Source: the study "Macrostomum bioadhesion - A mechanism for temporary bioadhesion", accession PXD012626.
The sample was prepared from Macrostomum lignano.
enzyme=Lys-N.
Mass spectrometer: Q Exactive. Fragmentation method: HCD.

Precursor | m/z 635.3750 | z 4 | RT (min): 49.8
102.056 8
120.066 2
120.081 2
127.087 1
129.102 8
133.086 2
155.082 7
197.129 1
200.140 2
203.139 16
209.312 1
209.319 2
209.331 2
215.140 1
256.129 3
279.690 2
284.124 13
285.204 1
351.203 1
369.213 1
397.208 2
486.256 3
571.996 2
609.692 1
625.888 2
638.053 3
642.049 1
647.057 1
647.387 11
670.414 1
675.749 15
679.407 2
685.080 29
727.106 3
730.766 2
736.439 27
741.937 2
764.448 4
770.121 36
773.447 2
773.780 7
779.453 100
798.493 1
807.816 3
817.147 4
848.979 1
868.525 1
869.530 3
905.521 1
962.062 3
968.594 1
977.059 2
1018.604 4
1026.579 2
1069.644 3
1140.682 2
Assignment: KRSTISSREIQTAVRLLLPGELA, probability 0.90
Monoisotopic mass: 2537.4653 Da
Precursor error: +2.2 ppm
Backbone bonds with an ion: 9 of 22
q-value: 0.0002
Order not fixed by the main ion series: K1-R2, S3-I5, S6-R15, P19-G20
Marked peaks: 102.056 = E immonium | 127.087 = internal PG-CO | 155.082 = internal PG | 197.129 = internal TI-H2O | 203.139 = y2 | 215.140 = internal TI | 284.124 = internal PGE | 285.204 = b2 | 397.208 = internal LPGE | 486.256 = y5 | 571.996 = b15+++ | 609.692 = b16+++ | 647.387 = b17+++ | 685.080 = b18+++ | 736.439 = b20+++ | 817.147 = b22+++ | 848.979 = b15-NH3++ | 905.521 = b16-NH3++ | 962.062 = b17-NH3++ | 977.059 = y18++ | 1018.604 = b18-NH3++